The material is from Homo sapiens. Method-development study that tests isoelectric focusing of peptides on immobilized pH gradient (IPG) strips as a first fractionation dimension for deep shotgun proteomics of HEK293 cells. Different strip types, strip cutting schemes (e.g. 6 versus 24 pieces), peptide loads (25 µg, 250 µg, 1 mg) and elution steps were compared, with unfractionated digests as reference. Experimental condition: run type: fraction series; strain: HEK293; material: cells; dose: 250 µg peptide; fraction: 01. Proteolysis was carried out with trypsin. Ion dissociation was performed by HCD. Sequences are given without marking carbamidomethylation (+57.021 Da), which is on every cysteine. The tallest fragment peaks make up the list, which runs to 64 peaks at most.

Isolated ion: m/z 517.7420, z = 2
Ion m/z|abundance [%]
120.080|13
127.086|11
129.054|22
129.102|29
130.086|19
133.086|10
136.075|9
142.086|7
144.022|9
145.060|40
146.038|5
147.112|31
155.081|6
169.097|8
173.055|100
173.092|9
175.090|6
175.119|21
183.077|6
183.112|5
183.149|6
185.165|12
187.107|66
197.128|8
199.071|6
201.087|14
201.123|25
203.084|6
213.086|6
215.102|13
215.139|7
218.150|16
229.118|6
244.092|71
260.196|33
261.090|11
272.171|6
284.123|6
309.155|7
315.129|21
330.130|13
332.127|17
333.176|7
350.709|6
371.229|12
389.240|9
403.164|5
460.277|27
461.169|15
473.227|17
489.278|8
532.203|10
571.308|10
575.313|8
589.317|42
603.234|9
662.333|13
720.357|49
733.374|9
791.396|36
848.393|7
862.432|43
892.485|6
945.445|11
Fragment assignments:
y1	147.112
y2	260.196
y3	389.240
y4	460.277
y5	589.317
y6	720.357
y7	791.396
y8	862.432
b1	173.055
b2	244.092
b3	315.129
y1-H2O	129.102
y1-NH3	130.086
y3-H2O	371.229
y5-H2O	571.308
a1	145.060
internal EA-CO	173.092
internal AM-CO	175.090
internal EA-H2O	183.077
internal EA	201.087
internal AM	203.084
internal ME	261.090
internal EAE	330.130
internal AME	332.127
internal AAME	403.164
internal MEAE	461.169
Interpretation: [+43.0058]-EAAMEAEIK
Probability correct: 99%
Runners-up: nothing close
Formula: C42H71N11O17S | Calculated mass: 1033.4750 Da | Explained intensity: 61% | Source protein: Transcription elongation regulator 1 (TCERG1, O14776) | Residues: 641-649 | Taxon: Homo sapiens | Measured neutral mass: 1033.469 Da | Residues the ladder does not order: none